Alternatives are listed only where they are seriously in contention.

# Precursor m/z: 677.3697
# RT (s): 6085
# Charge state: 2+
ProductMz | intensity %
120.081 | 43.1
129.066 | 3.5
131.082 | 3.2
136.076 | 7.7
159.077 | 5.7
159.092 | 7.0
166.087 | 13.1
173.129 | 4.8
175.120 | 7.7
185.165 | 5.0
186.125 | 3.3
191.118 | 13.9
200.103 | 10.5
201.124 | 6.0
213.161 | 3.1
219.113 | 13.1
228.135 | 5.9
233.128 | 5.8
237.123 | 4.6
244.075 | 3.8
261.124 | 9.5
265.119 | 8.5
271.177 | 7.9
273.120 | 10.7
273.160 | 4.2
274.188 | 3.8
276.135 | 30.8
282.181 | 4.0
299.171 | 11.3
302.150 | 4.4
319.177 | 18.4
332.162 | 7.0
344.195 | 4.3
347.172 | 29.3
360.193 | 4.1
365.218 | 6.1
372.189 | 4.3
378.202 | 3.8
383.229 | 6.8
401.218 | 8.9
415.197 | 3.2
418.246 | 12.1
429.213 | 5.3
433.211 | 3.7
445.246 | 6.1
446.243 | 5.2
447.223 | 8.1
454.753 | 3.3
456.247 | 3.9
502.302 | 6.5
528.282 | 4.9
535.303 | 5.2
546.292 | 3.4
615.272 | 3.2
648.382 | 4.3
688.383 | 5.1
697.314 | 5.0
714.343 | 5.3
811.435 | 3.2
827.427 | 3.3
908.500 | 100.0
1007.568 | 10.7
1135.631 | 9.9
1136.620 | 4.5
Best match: FAGAVPYLAAFAR
Conf.: 0.99
PTMs: none; Molecular formula: C66H96N16O15; Monoisotopic mass: 1352.7241 Da; Mass error: +0.5 ppm; Cleavages seen: 7 of 12; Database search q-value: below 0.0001; From protein: 3-methylmercaptopropionyl-CoA dehydrogenase (Pden_0434, A1AZ54); Protein positions: 492-504; Precursor neutral mass: 1352.725 Da; Residues whose order the peaks leave open: F1-A2, P6-Y7, A9-A12
Ion assignments: 175.120 (y_1), 535.303 (y_5), 648.382 (y_6), 908.500 (y_8), 454.753 (y_8 2+), 1007.568 (y_9), 1135.631 (y_11), 219.113 (b_2), 276.135 (b_3), 347.172 (b_4), 446.243 (b_5), 191.118 (a_2), 319.177 (a_4), 418.246 (a_5), 129.066 (AG internal), 200.103 (AGA internal), 228.135 (GAV internal), 233.128 (PY-CO internal), 261.124 (PY internal), 299.171 (AGAV internal), 360.193 (VPY internal), 445.246 (PYLA internal), 120.081 (imm. F), 136.076 (imm. Y)

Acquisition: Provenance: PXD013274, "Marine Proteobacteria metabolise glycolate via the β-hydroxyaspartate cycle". Material from Paracoccus denitrificans PD1222 was analysed. The sample: strain: PD1222; material: cells; time: mid-exponential phase; extract: SDS lysate, tryptic peptides (SP3). Cleaved with trypsin. MS/MS acquired on Q Exactive.